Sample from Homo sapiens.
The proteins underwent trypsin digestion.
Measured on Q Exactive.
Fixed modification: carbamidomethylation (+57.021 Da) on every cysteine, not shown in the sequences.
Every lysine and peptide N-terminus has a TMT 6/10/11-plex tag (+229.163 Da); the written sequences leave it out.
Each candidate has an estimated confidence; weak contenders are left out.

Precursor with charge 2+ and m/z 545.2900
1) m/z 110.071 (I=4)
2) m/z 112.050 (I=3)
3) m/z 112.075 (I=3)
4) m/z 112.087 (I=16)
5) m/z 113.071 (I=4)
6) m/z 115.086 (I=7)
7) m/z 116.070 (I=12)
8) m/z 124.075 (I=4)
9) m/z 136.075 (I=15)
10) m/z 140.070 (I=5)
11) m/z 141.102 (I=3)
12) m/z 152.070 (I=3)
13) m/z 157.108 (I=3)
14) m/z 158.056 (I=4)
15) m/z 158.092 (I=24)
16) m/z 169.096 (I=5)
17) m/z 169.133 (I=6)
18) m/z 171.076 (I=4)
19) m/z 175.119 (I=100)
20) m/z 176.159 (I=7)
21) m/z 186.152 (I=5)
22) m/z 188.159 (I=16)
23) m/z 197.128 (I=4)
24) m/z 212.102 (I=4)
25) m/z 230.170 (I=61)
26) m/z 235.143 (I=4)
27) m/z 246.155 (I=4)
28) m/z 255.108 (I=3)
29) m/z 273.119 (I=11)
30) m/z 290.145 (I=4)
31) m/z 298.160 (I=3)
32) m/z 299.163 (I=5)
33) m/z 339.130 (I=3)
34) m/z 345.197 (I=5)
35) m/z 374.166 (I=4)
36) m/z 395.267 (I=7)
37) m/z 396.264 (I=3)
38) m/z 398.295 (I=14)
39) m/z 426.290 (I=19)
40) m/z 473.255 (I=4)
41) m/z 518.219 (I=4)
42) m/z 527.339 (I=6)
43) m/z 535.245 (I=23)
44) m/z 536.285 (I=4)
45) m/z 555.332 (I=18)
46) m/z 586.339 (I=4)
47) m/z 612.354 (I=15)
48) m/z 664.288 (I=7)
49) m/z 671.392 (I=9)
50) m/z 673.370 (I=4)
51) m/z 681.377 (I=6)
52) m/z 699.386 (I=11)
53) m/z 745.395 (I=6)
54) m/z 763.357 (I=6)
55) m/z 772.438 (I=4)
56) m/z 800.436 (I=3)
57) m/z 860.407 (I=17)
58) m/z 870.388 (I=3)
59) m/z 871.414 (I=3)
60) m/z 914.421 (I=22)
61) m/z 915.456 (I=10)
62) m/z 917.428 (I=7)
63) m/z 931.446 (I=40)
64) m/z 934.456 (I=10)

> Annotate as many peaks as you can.
175.119 y1, 290.145 y2, 535.245 y5, 664.288 y6, 763.357 y7, 426.290 b2, 555.332 b3, 612.354 b4, 699.386 b5, 800.436 b6, 915.456 b7, 157.108 y1-18, 158.092 y1-17, 273.119 y2-17, 374.166 y3-17, 518.219 y5-17, 681.377 b5-18, 398.295 a2, 527.339 a3, 671.392 a5, 772.438 a6, 536.285 precursor-18^2, 112.087 imm. R-17, 230.170 intact tag

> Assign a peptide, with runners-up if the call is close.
{"PVEGSTDR": "confident, 99%"}

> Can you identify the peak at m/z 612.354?
It is b4 at m/z 612.354: the first 4 residues (PVEG), charge 1+.